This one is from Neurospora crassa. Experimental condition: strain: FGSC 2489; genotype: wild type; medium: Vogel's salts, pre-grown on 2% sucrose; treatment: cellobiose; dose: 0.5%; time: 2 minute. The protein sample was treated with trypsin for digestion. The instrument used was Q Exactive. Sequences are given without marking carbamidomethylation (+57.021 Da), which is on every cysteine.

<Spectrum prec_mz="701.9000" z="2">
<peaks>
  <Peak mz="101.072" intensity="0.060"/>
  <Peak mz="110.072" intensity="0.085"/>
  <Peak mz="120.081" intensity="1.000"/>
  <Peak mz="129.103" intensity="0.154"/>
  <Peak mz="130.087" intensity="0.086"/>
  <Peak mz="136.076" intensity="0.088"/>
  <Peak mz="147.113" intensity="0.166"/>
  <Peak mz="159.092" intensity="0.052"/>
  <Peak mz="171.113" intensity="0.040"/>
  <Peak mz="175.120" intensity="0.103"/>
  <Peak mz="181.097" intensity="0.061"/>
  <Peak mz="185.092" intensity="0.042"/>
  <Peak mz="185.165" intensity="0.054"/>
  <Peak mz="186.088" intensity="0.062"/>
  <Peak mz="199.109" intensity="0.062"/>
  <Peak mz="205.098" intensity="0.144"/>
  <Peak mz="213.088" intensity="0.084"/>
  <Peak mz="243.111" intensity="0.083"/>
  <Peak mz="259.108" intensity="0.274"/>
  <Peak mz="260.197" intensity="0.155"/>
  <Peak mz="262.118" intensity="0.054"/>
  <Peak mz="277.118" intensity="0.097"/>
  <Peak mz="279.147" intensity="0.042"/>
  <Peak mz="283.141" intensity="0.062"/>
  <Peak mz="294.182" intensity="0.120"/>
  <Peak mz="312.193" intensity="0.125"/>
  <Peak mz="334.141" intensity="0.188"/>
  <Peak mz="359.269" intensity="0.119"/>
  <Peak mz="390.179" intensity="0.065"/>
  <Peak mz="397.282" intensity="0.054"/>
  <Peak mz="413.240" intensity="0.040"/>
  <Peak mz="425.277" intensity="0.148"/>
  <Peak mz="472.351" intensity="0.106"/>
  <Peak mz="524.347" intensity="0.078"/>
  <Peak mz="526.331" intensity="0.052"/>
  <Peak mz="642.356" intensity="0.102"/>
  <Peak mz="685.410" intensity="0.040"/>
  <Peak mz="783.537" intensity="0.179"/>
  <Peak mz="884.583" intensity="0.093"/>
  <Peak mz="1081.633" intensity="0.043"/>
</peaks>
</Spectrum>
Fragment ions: y1 +K = 147.11, y2 +L = 260.20, y3 +V = 359.27, y4 +I = 472.35, y7 +PTI = 783.54, y8 +T = 884.58, b2 +[Acetyl]-SF = 277.12, b3 +G = 334.14, y1-H2O = 129.10, y1-NH3 = 130.09, y10-H2O^2 = 526.33, b2-H2O = 259.11, int. TP-CO = 171.11, int. TP-H2O = 181.10, int. GQ = 186.09, int. TP = 199.11, int. FG = 205.10, int. GGQ = 243.11, int. FGG = 262.12, int. PTI-H2O = 294.18, int. PTI = 312.19, int. FGGQ = 390.18, int. TPTI = 413.24, int. PTII = 425.28, int. PTIIV = 524.35, imm(Q) = 101.07, imm(F) = 120.08
Interpretation: [Acetyl]-SFGGQTPTIIVLK 0.99
Mods: acetylation on the N-terminus
Chemical formula: C65H107N15O19
Calculated mass: 1401.7868 Da
Error: -0.9 ppm
Cleavages seen: 8 of 12
Protein's organism: Neurospora crassa